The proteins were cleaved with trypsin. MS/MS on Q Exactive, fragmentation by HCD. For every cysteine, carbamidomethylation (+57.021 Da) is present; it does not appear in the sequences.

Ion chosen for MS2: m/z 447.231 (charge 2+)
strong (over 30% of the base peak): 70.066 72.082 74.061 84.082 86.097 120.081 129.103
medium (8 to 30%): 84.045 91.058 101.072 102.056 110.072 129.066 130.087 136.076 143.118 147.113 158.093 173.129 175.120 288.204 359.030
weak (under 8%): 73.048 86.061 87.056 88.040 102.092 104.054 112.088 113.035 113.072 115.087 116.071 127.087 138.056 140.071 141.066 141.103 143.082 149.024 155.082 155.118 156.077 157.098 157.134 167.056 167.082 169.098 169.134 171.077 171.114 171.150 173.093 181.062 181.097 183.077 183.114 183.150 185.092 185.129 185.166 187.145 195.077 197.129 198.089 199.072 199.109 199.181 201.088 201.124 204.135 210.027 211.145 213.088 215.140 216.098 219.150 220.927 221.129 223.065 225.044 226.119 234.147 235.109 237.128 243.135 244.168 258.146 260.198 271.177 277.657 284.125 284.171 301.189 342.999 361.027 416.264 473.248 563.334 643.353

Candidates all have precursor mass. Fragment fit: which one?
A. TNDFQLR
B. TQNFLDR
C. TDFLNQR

A

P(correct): 98%
Matched peaks:
86.097 → L/I immonium
120.081 → F immonium
74.061 → a1
175.120 → y1
84.045 → Q-NH3 immonium
101.072 → Q immonium
288.204 → y2
158.093 → y1-NH3
87.056 → N immonium
416.264 → y3
112.088 → R-NH3 immonium
88.040 → D immonium
216.098 → b2
563.334 → y4
199.072 → b2-NH3
198.089 → b2-H2O
271.177 → y2-NH3